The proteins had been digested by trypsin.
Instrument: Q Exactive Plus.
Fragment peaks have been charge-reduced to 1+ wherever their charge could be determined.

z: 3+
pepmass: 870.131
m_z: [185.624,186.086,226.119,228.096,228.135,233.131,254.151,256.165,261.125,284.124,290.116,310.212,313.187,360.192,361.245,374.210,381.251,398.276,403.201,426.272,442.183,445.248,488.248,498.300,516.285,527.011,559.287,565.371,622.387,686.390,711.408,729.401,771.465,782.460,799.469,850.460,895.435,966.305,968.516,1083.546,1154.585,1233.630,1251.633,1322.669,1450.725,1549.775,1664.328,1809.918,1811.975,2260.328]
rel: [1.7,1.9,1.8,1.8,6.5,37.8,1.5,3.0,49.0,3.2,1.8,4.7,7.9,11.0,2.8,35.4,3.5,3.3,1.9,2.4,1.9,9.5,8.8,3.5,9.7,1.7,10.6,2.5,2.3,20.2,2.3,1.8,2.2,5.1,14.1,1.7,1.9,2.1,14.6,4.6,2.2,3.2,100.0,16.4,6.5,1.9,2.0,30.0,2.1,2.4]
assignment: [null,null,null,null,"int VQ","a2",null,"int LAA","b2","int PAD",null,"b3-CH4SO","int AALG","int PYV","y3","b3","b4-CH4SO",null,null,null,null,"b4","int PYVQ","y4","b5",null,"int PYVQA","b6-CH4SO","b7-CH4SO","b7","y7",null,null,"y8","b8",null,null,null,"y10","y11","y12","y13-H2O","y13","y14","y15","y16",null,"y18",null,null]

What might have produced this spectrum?
* M(+15.99)LLAALGIPYVQAPADGEAAAAHLTK (99%)

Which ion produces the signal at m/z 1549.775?
m/z 1549.775 represents y16, namely the last 16 residues (VQAPADGEAAAAHLTK), charge 1+.

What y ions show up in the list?
y3, y4, y7, y8, y10, y11, y12, y13, y14, y15, y16 and y18.